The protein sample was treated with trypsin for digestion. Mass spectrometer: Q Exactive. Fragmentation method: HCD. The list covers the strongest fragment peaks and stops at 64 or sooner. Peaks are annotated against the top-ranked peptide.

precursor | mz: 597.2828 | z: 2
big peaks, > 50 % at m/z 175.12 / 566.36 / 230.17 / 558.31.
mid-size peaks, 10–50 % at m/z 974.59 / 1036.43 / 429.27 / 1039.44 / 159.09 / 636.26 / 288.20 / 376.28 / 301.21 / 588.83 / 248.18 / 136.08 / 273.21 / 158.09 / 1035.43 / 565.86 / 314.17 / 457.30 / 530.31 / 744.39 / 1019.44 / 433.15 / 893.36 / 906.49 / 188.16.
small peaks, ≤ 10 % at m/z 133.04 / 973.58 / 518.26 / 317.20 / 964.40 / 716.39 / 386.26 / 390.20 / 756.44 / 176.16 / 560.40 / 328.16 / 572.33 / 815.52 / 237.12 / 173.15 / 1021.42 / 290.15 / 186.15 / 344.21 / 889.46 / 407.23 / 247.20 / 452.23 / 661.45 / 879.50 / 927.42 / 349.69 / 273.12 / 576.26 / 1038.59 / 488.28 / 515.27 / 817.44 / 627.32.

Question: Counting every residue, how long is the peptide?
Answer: It has 7 residues.

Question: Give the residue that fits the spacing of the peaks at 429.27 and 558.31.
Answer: That is a gap of 129.04, so it matches glutamate (E) (residue mass 129.04).

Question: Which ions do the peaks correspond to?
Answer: immonium C(cam) 133.04, y1-NH3 158.09, immonium W 159.09, y1 175.12, intact tag 230.17, y2-NH3 273.12, a1 273.21, y2 290.15, b1 301.21, b2 429.27, y3-NH3 433.15, a3 530.31, b3 558.31, y4 636.26, a4 716.39, b4 744.39, y6 893.36, b6 1019.44

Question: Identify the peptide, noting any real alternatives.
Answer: [+229.1629]-AQEWC[+57.0215]DR
ID confidence: confident, 99%

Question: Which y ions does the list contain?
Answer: y1, y2, y4 and y6.

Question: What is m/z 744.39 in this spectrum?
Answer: That peak, m/z 744.39, is b4: the first 4 residues (AQEW), charge 1+.